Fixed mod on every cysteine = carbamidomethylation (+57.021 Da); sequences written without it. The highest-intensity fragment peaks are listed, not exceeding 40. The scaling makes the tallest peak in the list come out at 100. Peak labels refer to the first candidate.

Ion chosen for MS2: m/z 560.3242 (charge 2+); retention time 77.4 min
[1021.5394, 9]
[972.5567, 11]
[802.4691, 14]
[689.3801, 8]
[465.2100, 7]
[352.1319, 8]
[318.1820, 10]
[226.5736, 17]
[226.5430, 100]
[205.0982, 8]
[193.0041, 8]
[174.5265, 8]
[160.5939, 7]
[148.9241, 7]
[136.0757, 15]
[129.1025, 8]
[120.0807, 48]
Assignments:
m/z 689.3801: y(6)
m/z 802.4691: y(7) +I
m/z 205.0982: b(2) +FG
m/z 318.1820: b(3) +L
m/z 129.1025: y(1)-H2O
m/z 120.0807: immonium F
Possible peptides:
1. FGLIQLVSDK (prob. 90%)
Modified residues: none
Formula: C52H86N12O15
Share of listed intensity explained: 33%
Backbone bonds with an ion: 3 of 9
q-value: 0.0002
Residues the ladder does not order: F1-G2, Q5-K10

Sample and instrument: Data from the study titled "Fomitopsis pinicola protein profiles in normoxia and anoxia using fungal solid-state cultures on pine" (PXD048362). The sample comes from Fomitopsis pinicola. The protease used was trypsin. Acquired on Orbitrap Exploris 480.